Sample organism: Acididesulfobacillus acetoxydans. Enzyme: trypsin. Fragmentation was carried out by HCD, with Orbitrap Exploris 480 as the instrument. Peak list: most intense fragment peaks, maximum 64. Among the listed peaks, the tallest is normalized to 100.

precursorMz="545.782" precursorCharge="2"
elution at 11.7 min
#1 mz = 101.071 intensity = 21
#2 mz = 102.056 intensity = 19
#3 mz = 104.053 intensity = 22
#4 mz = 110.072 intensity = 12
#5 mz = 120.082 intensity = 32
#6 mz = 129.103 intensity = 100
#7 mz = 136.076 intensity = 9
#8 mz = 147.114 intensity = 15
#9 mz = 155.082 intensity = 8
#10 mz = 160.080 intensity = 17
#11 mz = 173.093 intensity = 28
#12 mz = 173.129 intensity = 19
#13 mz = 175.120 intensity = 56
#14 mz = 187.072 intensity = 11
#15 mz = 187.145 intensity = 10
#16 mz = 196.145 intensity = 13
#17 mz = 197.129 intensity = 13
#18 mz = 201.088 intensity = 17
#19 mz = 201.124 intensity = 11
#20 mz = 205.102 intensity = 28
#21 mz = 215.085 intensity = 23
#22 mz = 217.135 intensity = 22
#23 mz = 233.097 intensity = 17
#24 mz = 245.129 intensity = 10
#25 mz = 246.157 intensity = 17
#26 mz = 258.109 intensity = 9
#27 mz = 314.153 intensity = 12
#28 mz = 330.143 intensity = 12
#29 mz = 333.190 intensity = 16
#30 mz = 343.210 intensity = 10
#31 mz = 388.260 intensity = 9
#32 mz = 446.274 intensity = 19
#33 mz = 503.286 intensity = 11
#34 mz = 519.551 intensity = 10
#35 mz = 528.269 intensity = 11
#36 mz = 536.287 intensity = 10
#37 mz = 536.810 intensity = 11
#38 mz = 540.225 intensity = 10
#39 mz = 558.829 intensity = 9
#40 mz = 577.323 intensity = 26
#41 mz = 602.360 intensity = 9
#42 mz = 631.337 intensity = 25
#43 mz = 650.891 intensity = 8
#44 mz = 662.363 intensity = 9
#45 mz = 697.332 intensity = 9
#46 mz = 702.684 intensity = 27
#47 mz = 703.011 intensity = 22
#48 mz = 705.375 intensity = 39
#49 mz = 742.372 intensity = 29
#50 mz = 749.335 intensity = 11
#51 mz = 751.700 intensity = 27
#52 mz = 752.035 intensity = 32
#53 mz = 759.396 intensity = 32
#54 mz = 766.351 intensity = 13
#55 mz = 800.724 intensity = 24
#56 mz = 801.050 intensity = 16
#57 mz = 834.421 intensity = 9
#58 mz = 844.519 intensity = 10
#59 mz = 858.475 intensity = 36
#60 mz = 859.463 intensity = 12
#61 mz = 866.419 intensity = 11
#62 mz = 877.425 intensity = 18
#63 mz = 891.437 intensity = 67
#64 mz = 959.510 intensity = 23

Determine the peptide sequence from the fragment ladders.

At charge 2+, a precursor m/z of 545.782 gives a neutral mass of 1089.549 Da.

y ladder, read from the C-terminal end, beginning with water plus a proton (19.018):
y1 147.114: +128.096 = K
y3 388.260: +241.146 = tentatively L/I + Q, order unknown
y4 503.286: +115.026 = D
y5 631.337: +128.051 = Q
y6 759.396: +128.059 = Q
y7 858.475: +99.079 = V
y8 959.510: +101.035 = T
The last y ion falls 131.05 short of MH+, which corresponds to M

The steps fix MTVQQD<gap 241.146>K, where a mass stands for residues that they leave open.

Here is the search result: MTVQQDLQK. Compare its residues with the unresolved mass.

Gap 241.146 -> LQ (241.143)
Total: 1089.549 Da calculated, 1089.549 Da from the precursor.

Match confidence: confident, 99%
Matched peaks:
* 101.07 = imm Q
* 104.05 = imm M
* 129.10 = y(1)-H2O
* 147.11 = y(1)
* 205.10 = a(2)
* 215.09 = b(2)-H2O
* 233.10 = b(2)
* 314.15 = b(3)-H2O
* 388.26 = y(3)
* 503.29 = y(4)
* 631.34 = y(5)
* 742.37 = y(6)-NH3
* 759.40 = y(6)
* 858.48 = y(7)
* 959.51 = y(8)
Likely co-fragmented peptide: AEGEQMLASR, 2+, precursor 546.26. Ions: y(1) 175.12, b(2) 201.09, b(3) 258.11, y(3) 333.19, y(4) 446.27, y(6) 705.38, y(7) 834.42, y(8) 891.44